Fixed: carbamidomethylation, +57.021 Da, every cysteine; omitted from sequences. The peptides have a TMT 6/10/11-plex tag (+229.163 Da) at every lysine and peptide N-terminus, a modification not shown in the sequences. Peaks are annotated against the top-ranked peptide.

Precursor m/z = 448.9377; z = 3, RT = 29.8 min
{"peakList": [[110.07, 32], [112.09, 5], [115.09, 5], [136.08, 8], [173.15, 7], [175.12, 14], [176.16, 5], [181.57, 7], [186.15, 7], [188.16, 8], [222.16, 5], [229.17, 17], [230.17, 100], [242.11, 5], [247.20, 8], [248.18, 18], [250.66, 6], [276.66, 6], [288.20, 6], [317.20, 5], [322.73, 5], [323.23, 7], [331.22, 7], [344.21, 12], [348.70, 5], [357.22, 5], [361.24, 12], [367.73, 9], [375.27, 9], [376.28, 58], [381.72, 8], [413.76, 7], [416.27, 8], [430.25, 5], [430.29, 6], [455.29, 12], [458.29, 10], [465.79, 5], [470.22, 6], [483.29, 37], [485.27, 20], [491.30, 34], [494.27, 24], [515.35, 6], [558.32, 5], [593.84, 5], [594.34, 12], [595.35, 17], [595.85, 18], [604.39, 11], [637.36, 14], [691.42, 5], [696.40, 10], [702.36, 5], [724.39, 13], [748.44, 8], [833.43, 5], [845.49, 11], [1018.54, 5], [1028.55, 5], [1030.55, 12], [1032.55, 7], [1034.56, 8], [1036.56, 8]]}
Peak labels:
112.09 R-NH3 immonium
230.17 cleaved tag
242.11 internal PGS
250.66 b2++
344.21 b1+
376.28 y1+
470.22 internal PGSLD
483.29 b2-NH3+
485.27 b7++
491.30 y2+
604.39 y3+
637.36 b4-NH3+
691.42 y4+
724.39 b5-NH3+
748.44 y5+
845.49 y6+
ID: NRPGSLDK 99%
Formula: C52[13C]8H103N15[15N]2O17 | Calculated monoisotopic mass: 1343.7927 Da | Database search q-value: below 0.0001

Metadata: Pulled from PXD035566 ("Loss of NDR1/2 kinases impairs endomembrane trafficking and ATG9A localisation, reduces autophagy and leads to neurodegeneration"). Species sampled: Mus musculus. The sample: strain: C57BL/6J background; material: hippocampus; time: postnatal day 20; extract: total proteome (phospho-enrichment flow-through), high-pH reversed-phase fraction; tmt mix: 5 control and 5 Ndr1/2 double knockout hippocampi; fraction: high-pH fraction 4. The protein sample was treated with trypsin for digestion. Instrument: Orbitrap Eclipse (fragmentation by HCD).